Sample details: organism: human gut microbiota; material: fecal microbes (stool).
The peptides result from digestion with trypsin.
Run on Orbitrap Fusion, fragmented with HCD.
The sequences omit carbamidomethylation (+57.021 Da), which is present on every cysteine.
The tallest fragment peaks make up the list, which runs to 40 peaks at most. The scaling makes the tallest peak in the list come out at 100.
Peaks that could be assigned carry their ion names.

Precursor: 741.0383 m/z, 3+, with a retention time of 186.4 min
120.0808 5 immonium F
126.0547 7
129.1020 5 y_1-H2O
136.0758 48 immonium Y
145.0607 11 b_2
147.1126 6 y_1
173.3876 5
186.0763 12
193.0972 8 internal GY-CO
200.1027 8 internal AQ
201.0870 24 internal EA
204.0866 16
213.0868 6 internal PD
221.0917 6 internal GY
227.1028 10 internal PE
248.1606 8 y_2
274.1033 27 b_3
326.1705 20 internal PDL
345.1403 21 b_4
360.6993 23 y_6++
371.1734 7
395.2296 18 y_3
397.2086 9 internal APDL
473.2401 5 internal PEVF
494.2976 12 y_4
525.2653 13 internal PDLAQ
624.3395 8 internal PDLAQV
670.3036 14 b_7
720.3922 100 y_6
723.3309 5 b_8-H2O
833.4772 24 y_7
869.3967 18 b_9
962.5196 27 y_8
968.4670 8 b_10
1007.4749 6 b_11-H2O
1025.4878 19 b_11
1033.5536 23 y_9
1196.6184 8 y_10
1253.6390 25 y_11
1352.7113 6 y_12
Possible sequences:
1. SGEAPDLAQVGYAELPEVFTK, probability 0.99
Modified residues: none
Formula: C100H153N23O34
Calculated monoisotopic mass: 2220.0950 Da
Explained intensity: 93%
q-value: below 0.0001